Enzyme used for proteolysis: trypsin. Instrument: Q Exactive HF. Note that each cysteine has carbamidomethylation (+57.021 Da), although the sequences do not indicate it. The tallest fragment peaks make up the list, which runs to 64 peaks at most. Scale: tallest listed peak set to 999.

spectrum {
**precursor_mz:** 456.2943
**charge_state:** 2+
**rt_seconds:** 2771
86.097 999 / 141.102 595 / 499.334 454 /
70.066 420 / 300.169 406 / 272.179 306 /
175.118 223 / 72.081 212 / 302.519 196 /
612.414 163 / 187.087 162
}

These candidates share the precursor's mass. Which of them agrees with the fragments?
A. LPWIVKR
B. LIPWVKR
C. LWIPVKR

C. Count of matched b and y ions: 1 for A, 1 for B and 4 for C.

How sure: 95%
Matched peaks: 70.07 = immonium P, 72.08 = immonium V, 86.10 = immonium L/I, 175.12 = y1, 272.18 = a2, 300.17 = b2, 499.33 = y4, 612.41 = y5